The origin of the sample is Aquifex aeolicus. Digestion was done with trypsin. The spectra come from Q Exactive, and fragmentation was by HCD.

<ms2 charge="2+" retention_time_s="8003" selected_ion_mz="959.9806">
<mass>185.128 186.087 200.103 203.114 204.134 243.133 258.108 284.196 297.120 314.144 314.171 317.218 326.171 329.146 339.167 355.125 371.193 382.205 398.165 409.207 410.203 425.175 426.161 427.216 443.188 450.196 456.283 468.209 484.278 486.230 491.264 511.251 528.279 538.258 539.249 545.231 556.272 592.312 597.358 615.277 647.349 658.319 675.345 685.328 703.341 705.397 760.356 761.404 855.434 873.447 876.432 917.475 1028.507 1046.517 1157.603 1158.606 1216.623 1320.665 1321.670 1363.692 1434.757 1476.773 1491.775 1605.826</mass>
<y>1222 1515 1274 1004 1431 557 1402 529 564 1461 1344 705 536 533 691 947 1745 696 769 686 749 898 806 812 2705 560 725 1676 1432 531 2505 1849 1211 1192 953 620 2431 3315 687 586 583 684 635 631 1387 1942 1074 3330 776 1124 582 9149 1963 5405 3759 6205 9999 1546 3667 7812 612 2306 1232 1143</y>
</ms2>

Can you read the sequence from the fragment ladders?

Precursor record: m/z 959.9806 | charge 2+ | neutral mass 1917.947 Da.

The y series is read from the C-terminus and starts from water plus a proton (19.018):
y2 204.134: +185.116 = a gap that could be G + K
y3 317.218: +113.084 = L/I
y? 491.264: +174.046 = a mass that would fit S + S
y? 592.312: +101.048 = T
y? 705.397: +113.085 = L/I
y? 917.475: +212.078 = a gap that could be D + P
y? 1046.517: +129.042 = E
y? 1216.623: +170.106 = a gap that could be A + V, or G + L/I
y? 1363.692: +147.069 = F
y? 1476.773: +113.081 = L/I
y? 1605.826: +129.053 = E
The whole peptide (MH+) lies 313.13 above the last y ion, matching a gap that this step does not resolve

b ladder from the N-terminus, baseline proton = 1.007:
b? 186.087: +185.080 = a gap that could be A + N, or G + Q
b? 314.144: +128.057 = Q
b? 443.188: +129.044 = E
b? 556.272: +113.084 = L/I
b? 703.341: +147.069 = F
b? 760.356: +57.015 = G
b? 873.447: +113.091 = L/I

That gives [185.080]QELFGLE[212.078]LT[174.046]L[185.116]; these steps do not settle the rest. Mass does not tell L from I, so L stands for either.

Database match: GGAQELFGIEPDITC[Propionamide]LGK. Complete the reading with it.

185.080 = GGA (calculated 185.080)
212.078 = PD (calculated 212.080)
174.046 = C[Propionamide] (calculated 174.046)
185.116 = GK (calculated 185.116)
Total: 1917.951 Da calculated, 1917.947 Da from the precursor.

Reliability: very likely, 90%
Annotation: b3 (186.09) | int. AQ (200.10) | y2 (204.13) | int. EL (243.13) | int. QE (258.11) | b4-NH3 (297.12) | b4 (314.14) | y3 (317.22) | int. PDI (326.17) | int. AQE (329.15) | int. QEL (371.19) | b5-H2O (425.18) | b5-NH3 (426.16) | int. PDIT (427.22) | b5 (443.19) | y4 (491.26) | a6 (528.28) | b6-H2O (538.26) | b6-NH3 (539.25) | b6 (556.27) | y5 (592.31) | a7 (675.35) | b7-H2O (685.33) | b7 (703.34) | y6 (705.40) | b8 (760.36) | b9-H2O (855.43) | b9 (873.45) | y8 (917.48) | y9-H2O (1028.51) | y9 (1046.52) | y11 (1216.62) | y12 (1363.69) | y13 (1476.77) | y14 (1605.83)